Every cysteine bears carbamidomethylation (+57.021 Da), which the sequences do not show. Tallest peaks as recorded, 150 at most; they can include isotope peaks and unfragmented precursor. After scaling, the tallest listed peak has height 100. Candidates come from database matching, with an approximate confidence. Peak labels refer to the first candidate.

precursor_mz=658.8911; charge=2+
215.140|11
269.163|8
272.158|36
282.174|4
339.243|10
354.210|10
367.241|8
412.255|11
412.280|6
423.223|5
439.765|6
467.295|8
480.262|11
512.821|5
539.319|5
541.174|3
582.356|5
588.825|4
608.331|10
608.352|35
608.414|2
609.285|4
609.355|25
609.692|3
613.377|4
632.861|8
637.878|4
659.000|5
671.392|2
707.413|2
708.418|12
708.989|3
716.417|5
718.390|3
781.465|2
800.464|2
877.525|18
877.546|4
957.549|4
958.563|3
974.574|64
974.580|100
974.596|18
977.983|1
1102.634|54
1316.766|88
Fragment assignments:
m/z 215.140: b2
m/z 272.158: b3
m/z 354.210: y6++
m/z 480.262: y4
m/z 539.319: b6
m/z 608.352: y5
m/z 609.355: y5 isotope
m/z 707.413: y6
m/z 877.525: y8
m/z 957.549: y9-NH3
m/z 974.580: y9
m/z 1102.634: y11
m/z 1316.766: parent
Candidate sequences:
- TLGAPVAVKGFTR 99%
PTMs: none
Molecular formula: C60H101N17O16
Error: +4.9 ppm
Taxon: Caulobacter vibrioides
Stretches of unproven order: T1-L2, G10-R13

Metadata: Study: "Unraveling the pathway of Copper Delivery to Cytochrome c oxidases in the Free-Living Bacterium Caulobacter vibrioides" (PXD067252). Origin (species): Caulobacter vibrioides NA1000. Sample details: strain: NA1000; material: whole cells. Proteolytic enzyme: trypsin. Data were collected on timsTOF Pro.